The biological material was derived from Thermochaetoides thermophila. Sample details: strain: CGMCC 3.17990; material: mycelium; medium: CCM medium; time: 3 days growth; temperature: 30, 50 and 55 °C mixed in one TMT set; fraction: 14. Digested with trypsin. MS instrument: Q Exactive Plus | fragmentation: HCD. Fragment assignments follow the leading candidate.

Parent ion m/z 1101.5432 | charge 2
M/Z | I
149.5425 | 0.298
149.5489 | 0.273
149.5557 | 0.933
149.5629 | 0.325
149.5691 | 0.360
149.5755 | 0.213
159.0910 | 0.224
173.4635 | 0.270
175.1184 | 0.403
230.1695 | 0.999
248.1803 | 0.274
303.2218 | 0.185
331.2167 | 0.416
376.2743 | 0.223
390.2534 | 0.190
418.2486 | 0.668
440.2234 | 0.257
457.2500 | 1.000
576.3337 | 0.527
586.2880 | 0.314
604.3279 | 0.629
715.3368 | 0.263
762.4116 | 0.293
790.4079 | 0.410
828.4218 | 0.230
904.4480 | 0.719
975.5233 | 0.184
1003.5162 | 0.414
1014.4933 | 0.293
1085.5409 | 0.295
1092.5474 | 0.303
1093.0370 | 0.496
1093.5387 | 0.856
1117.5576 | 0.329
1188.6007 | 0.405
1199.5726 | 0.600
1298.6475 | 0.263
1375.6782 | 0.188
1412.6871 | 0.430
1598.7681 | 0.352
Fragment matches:
457.2500	y4
230.1695	intact tag
1093.5387	parent-NH3²⁺ isotope
904.4480	b5
418.2486	b2
604.3279	b3
1199.5726	y10
576.3337	a3
1093.0370	parent-NH3²⁺
1412.6871	y12
331.2167	b1
1003.5162	b6
790.4079	b4
1188.6007	b8
175.1184	y1
1598.7681	y13
1117.5576	b7
586.2880	y5
1092.5474	parent-H2O²⁺
1085.5409	y9
1014.4933	y8
762.4116	a4
1298.6475	y11
715.3368	y6
440.2234	y4-NH3
828.4218	y7
159.0910	imm(W)
390.2534	a2
303.2218	a1
975.5233	a6
Peptide call: (+229.16)-TSWWNVNAWIEEGPQR (confidence 99%)
PTMs: a TMT 6/10/11-plex tag on the N-terminus
Chemical formula: C98[13C]4H145N26[15N]O28
Calculated mass: 2201.0857 Da
Precursor error: -6.3 ppm
Share of listed intensity explained: 79%
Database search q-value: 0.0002
Source protein: Single-stranded DNA-binding protein (CTHT_0025560, G0S604)
Location: 68-83
Taxon: Chaetomium thermophilum
Precursor neutral mass: 2201.072 Da